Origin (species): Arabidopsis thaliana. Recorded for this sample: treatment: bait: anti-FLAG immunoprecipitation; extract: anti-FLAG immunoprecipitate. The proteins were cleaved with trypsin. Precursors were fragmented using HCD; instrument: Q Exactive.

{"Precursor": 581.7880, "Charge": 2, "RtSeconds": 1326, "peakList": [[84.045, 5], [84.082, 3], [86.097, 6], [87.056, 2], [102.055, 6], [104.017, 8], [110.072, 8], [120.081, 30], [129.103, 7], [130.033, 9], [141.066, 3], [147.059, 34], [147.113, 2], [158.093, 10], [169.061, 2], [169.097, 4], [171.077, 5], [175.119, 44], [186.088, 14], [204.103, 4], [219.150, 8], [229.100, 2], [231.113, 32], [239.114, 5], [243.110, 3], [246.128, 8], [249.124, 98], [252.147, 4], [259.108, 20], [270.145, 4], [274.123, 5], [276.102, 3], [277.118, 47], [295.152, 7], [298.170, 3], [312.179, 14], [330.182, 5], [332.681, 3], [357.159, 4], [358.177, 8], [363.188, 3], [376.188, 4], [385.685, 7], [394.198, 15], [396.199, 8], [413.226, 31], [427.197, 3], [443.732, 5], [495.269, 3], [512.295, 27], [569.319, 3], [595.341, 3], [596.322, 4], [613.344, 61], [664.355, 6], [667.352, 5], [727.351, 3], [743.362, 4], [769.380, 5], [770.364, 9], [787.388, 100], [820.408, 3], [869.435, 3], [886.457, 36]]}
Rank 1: EFVC(+71.04)TVTHR (probable)
Molecular formula: C50H79N15O15S | Intensity explained: 76% | Bonds covered: 7 of 8 | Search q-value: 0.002 | Precursor neutral mass: 1161.561 Da
Fragment ions: 175.119 [y1 +R], 312.179 [y2 +H], 413.226 [y3 +T], 512.295 [y4 +V], 613.344 [y5 +T], 787.388 [y6 +C(+71.04)], 394.198 [y6++], 886.457 [y7 +V], 443.732 [y7++], 277.118 [b2 +EF], 376.188 [b3 +V], 158.093 [y1-NH3], 295.152 [y2-NH3], 396.199 [y3-NH3], 495.269 [y4-NH3], 596.322 [y5-NH3], 298.170 [y5-H2O++], 769.380 [y6-H2O], 770.364 [y6-NH3], 385.685 [y6-NH3++], 869.435 [y7-NH3], 259.108 [b2-H2O], 358.177 [b3-H2O], 102.055 [a1], 249.124 [a2], 239.114 [int TH], 246.128 [int VC(+71.04)-CO], 274.123 [int VC(+71.04)], 276.102 [int C(+71.04)T], 84.045 [immonium E-H2O], 110.072 [immonium H], 120.081 [immonium F]